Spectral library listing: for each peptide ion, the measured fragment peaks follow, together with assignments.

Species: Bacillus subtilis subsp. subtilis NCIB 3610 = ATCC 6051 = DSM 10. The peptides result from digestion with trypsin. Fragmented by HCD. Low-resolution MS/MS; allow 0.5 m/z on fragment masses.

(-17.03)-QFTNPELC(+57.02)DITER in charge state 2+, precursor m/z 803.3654
201.20 12
211.04 9
212.19 9
213.15 12
215.11 10
216.09 23
227.08 40
231.14 17 a2
244.20 20
245.27 9
259.08 19 b2
285.16 12
304.10 11 y2
312.23 10
314.15 9
326.12 11
340.13 14
341.19 22
342.14 14
355.19 9
356.17 13
360.07 20 b3
376.14 18
385.15 17
405.18 27 y3
411.18 39
424.14 9
429.13 10
442.11 13
456.17 22 b4-18
472.15 8
474.04 19 b4
484.29 9
504.27 13
518.14 27 y4
557.82 19
566.84 71 y9^2
571.17 10 b5
597.61 9
603.19 10
615.25 18
616.15 8
633.35 25 y5
665.19 11
676.29 8
683.40 21
700.12 12 b6
763.21 9
775.29 11 y6-18
785.23 11
786.22 10
793.23 57 y6
794.31 20
876.36 48
906.53 62 y7
975.34 10
1017.44 13 y8-18
1034.35 9
1035.30 25 y8
1122.51 18
1132.47 100 y9
1133.57 31 y9+i
1162.44 9
1163.49 10
Certainty: 99%

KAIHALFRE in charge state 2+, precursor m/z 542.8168
201.01 11
209.12 13
218.16 15
223.20 12
228.99 13
230.08 16
243.10 13
244.04 13
251.17 25
270.01 10
275.16 16
284.01 12
287.05 14 y2-17
295.21 16 b3-18
301.15 13
304.14 16 y2
311.13 23
313.22 20 b3
317.11 10
322.14 23
328.20 25
329.10 15
386.80 53 y6^2
397.17 13
405.28 14
412.99 11
414.11 11
422.21 10
426.08 10
430.09 13
443.24 10 y7^2
444.18 17
450.31 14 b4
451.19 15 y3
469.97 9
478.41 38
495.16 10
506.19 11
507.20 13
511.14 18
513.20 10
515.16 12
521.21 11 b5
525.09 35
526.13 25
534.29 100
564.12 22 y4
587.13 12
601.12 15
635.34 79 y5
636.35 13 y5+i
668.33 25
739.23 30
740.33 12
772.31 81 y6
773.31 16 y6+i
783.40 19
850.28 10
868.35 18
885.41 16 y7
911.45 15
956.45 24 y8
957.49 11 y8+i
981.56 18
Certainty: 99%

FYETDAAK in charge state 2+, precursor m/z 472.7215
201.17 9
212.19 10
213.19 15
214.17 10
215.09 36
218.15 23 y2
228.15 15
243.05 40
246.15 24
257.14 8
258.11 11
259.18 12
261.08 9
271.12 31 y3-18
272.11 38 y3-17
283.14 100 a2
284.17 58
285.15 20
288.06 16
289.16 28 y3
290.13 13
293.12 9 b2-18
299.19 14
311.07 15 b2
312.19 14
324.11 9
326.21 10
327.12 13
344.14 12
346.19 11
355.45 11
357.26 9
359.18 16
366.27 14
372.13 26
375.22 10
376.04 9
388.91 12
399.19 13
399.98 13
402.10 12
404.09 12 y4
414.45 14
417.08 12
429.04 15
438.29 19
441.34 9
447.03 9
455.20 35
456.28 46
464.40 25
475.12 9
505.12 24 y5
506.15 26
616.19 15 y6-18
617.17 20 y6-17
634.21 56 y6
635.19 88
636.15 18
731.26 24
797.23 12 y7
798.20 52 b7
799.44 21
817.31 10
Certainty: 99%

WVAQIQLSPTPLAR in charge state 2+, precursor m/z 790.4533
200.31 7
201.15 6
211.09 6
213.08 11
214.15 8
215.16 16
225.06 7
229.07 6 y2-17
241.09 31
242.11 19
243.08 10
245.08 8
246.10 7
258.08 93 a2
259.13 10
269.11 10
286.14 64 b2
287.05 8
299.17 15
300.14 10
312.07 11
313.18 17
340.14 8
353.10 7
354.18 6
355.16 6
357.22 26 b3
370.16 8
374.01 17
396.21 6
399.17 6
412.10 8
424.25 6
439.22 12 y4-17
440.18 6
441.19 8
456.22 16 y4
457.20 11
468.17 10 b4-17
485.28 23 b4
513.17 6
527.36 7
553.22 8
554.18 10
570.12 9
581.09 7 b5-17
598.22 14 b5
603.40 7
653.42 6
654.27 60 y6
655.22 14 y6+i
711.71 6
741.31 78 y7
742.26 27 y7+i
773.31 11
854.40 62 y8
855.41 14 y8+i
964.41 9 y9-18
965.46 15 y9-17
966.54 7 y9-17+i
982.53 100 y9
983.57 30 y9+i
1095.64 66 y10
1096.74 21 y10+i
Certainty: 99%